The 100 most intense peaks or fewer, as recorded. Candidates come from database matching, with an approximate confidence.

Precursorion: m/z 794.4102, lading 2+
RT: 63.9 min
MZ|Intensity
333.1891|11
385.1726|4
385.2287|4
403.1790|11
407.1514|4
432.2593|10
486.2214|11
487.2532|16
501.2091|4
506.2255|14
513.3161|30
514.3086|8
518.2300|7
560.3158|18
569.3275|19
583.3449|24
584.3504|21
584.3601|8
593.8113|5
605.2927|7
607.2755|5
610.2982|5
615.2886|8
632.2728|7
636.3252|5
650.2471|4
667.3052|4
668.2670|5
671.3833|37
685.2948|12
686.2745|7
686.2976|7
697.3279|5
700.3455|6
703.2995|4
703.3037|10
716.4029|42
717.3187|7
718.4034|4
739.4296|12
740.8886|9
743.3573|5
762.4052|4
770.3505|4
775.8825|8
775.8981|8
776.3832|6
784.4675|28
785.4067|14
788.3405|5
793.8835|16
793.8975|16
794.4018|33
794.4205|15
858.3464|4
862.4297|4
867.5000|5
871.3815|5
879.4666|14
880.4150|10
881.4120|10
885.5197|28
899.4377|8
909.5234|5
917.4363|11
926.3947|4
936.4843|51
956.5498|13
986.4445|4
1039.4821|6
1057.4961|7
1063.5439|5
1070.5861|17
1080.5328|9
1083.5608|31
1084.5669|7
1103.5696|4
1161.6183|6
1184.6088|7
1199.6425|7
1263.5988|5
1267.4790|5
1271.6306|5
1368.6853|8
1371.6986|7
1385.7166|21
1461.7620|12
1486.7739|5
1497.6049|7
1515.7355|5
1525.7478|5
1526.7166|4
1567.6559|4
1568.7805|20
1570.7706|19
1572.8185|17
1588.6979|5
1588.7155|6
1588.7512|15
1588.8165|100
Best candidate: TTWENATLSAPQLR
Conf.: high, 99%
Other contenders: n/a
PTMs: none
Molecular formula: C69H110N20O23
Monoisotopic mass: 1586.8053 Da
Bond coverage: 10 of 13
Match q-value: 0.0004
Fragment assignments:
501.2091	int. WENA
513.3161	y4
518.2300	b4
584.3601	y5
632.2728	b5
671.3833	y6
685.2948	b6-H2O
686.2745	b6-NH3
686.2976	b6-H2O isotope
703.3037	b6
784.4675	y7
785.4067	parent-H2O++
867.5000	y8-H2O
885.5197	y8
899.4377	b8-H2O
917.4363	b8
956.5498	y9
986.4445	b9-H2O
1057.4961	b10-H2O
1070.5861	y10
1199.6425	y11
1368.6853	y12-NH3
1385.7166	y12
1486.7739	y13

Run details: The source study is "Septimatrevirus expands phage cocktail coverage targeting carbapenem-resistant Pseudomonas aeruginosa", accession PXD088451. Peptides were generated by digestion with trypsin. The data come from timsTOF HT.